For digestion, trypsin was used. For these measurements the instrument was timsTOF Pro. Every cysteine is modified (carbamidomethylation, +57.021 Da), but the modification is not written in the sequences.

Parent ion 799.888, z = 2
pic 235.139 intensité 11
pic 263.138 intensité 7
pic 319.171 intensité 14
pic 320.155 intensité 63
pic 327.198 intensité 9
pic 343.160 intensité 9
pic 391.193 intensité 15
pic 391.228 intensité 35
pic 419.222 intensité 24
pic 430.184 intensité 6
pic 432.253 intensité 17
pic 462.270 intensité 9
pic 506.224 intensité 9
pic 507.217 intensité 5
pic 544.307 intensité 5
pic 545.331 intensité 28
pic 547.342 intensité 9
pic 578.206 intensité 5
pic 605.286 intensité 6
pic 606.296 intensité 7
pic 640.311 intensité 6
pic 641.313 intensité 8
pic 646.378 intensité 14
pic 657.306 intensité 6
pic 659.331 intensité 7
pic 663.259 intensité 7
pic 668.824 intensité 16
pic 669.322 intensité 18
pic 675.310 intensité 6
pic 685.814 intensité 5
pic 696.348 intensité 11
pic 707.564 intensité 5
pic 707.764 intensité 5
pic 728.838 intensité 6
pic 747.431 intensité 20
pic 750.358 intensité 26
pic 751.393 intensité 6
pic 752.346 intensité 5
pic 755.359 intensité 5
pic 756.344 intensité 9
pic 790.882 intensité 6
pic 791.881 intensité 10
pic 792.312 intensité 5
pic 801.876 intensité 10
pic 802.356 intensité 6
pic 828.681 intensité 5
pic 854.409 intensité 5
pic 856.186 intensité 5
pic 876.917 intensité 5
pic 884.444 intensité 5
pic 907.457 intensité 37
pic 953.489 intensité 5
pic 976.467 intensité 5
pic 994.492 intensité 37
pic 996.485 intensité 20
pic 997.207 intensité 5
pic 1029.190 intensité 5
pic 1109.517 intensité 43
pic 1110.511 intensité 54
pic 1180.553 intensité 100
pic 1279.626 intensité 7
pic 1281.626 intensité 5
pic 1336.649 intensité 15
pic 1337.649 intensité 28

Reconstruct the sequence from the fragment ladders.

The 2+ precursor at m/z 799.888 corresponds to a neutral mass of 1597.761 Da.

The y-ion series, read from the C-terminus, with a start of 19.018 (water plus a proton):
y(n) 319.171: +300.153 = an unresolved gap
y(n) 432.253: +113.082 = L/I
y(n) 545.331: +113.078 = L/I
y(n) 646.378: +101.047 = T
y(n) 747.431: +101.053 = T
y(n) 907.457: +160.026 = C(+57.02)
y(n) 994.492: +87.035 = S
y(n) 1109.517: +115.025 = D
y(n) 1180.553: +71.036 = A
y(n) 1279.626: +99.073 = V
y(n) 1336.649: +57.023 = G
Spacing between the final y ion and MH+: 262.12 = tentatively V + Y, order unknown

b ladder, starting at 1.007 for a proton, read from the N-terminus:
b2 263.138: +262.131 = tentatively V + Y, order unknown
b3 320.155: +57.017 = G
b4 419.222: +99.067 = V
b(n) 605.286: +186.064 = tentatively W, or A + D, or E + G, order unknown

From these steps alone: <262.131>GVADSCTTLL<300.153>. Mass does not tell L from I, so L stands for either.

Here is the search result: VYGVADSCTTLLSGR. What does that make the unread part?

- VY: calculated 262.132, observed 262.131
- SGR: calculated 300.155, observed 300.153
The whole peptide comes to 1597.777 Da, against 1597.761 measured.

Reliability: firm
Annotated peaks: 235.139 a2 | 263.138 b2 | 319.171 y3 | 320.155 b3 | 343.160 int GVAD | 391.193 int YGVA | 391.228 a4 | 419.222 b4 | 432.253 y4 | 545.331 y5 | 605.286 b6 | 640.311 y12(2+) | 646.378 y6 | 668.824 y13(2+) | 669.322 y13(2+) 13C | 747.431 y7 | 750.358 y14(2+) | 790.882 precursor-H2O(2+) | 907.457 y8 | 976.467 y9-H2O | 994.492 y9 | 1109.517 y10 | 1110.511 y10 13C | 1180.553 y11 | 1279.626 y12 | 1336.649 y13